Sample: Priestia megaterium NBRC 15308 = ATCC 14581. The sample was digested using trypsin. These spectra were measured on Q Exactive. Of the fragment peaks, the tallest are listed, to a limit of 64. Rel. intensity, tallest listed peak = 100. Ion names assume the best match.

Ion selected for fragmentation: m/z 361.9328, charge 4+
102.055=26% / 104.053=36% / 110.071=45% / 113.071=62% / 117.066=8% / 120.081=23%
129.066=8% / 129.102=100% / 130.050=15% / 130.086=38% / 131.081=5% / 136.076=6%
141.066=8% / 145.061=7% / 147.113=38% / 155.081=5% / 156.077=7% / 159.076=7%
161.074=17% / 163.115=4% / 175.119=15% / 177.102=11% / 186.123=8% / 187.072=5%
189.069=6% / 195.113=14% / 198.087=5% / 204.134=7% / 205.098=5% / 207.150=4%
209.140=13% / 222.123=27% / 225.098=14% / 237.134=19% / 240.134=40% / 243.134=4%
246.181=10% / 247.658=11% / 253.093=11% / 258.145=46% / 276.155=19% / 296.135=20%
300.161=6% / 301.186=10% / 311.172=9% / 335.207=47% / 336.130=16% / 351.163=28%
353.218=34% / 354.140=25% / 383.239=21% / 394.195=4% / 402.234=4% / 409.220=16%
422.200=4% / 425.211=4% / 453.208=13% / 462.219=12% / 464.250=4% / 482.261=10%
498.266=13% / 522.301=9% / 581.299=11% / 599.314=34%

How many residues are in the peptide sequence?
Residue count: 13.

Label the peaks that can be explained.
a1 = 102.055 | imm(M) = 104.053 | imm(H) = 110.071 | y1-H2O = 129.102 | y1-NH3 = 130.086 | y1 = 147.113 | b2-H2O = 240.134 | y2 = 246.181 | b2 = 258.145 | y5^2 = 300.161 | TDH-H2O internal = 336.130 | b3-H2O = 353.218 | TDH internal = 354.140 | y3 = 383.239 | y7^2 = 394.195 | TDHV internal = 453.208 | b4-H2O = 482.261 | y4 = 498.266 | y5-H2O = 581.299 | y5 = 599.314

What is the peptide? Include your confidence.
EKIEASGMTDHVK [confident, 99%]
Probable second peptide in the scan: ASHILVADEK, charge 3, m/z 361.53; its peaks: b2 = 159.076 | y2 = 276.155 | b3 = 296.135 | b4 = 409.220 | y4 = 462.219 | b5 = 522.301